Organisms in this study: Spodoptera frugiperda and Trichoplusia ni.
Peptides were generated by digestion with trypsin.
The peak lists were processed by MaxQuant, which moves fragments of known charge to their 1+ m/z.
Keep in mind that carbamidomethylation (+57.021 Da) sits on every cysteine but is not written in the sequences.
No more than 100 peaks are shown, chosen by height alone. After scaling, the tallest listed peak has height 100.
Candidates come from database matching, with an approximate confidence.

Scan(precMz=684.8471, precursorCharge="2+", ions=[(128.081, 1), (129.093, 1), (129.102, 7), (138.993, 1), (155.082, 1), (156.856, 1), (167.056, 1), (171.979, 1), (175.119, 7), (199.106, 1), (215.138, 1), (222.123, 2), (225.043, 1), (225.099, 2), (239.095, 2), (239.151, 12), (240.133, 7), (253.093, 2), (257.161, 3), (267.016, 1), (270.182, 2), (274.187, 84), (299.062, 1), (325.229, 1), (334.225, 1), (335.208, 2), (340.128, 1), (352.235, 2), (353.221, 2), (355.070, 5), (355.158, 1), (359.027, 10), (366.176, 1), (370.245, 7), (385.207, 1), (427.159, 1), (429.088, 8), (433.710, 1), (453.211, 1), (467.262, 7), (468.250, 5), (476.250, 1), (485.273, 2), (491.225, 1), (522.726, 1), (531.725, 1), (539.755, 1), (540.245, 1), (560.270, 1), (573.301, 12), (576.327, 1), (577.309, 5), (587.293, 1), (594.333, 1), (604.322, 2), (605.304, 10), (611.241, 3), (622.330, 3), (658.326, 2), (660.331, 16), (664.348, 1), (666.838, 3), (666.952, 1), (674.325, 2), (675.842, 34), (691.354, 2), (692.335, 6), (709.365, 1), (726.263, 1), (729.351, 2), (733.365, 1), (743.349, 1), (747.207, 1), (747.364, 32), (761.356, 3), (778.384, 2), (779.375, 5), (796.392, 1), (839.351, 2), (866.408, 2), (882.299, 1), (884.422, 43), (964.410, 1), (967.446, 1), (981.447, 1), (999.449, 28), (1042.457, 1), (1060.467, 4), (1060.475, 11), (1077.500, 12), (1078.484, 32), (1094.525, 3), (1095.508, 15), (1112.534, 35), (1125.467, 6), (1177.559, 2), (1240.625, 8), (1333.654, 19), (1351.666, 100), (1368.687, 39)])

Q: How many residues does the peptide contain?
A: 12 residues in total.

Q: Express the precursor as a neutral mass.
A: Subtract 1.00728 from the m/z and multiply the result by 2: 1367.680 Da.

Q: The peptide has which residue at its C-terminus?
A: It is arginine (R).

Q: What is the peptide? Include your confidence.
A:
* QKLDHSSPSDVR (prob. 99%)

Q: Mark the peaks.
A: 175.119 y1 | 225.099 internal HS | 239.151 b2-H2O | 240.133 b2-NH3 | 253.093 internal DH | 257.161 b2 | 274.187 y2 | 340.128 internal DHS | 352.235 b3-H2O | 353.221 b3-NH3 | 366.176 internal LDH | 370.245 b3 | 427.159 internal DHSS | 433.710 y8-H2O 2+ | 453.211 internal LDHS | 467.262 b4-H2O | 468.250 b4-NH3 | 476.250 y4 | 485.273 b4 | 491.225 y9-H2O 2+ | 573.301 y5 | 594.333 a5 | 604.322 b5-H2O | 605.304 b5-NH3 | 622.330 b5 | 660.331 y6 | 675.842 prec-H2O 2+ | 691.354 b6-H2O | 692.335 b6-NH3 | 709.365 b6 | 729.351 y7-H2O | 747.364 y7 | 778.384 b7-H2O | 779.375 b7-NH3 | 796.392 b7 | 866.408 y8-H2O | 884.422 y8 | 981.447 y9-H2O | 999.449 y9 | 1077.500 b10-H2O | 1078.484 b10-NH3 | 1094.525 y10-H2O | 1095.508 b10 | 1112.534 y10 | 1177.559 b11-NH3 | 1240.625 y11 | 1368.687 prec

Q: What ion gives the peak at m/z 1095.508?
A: At m/z 1095.508: b10, corresponding to the first 10 residues (QKLDHSSPSD), charge 1+.

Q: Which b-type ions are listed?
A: b2, b3, b4, b5, b6, b7 and b10.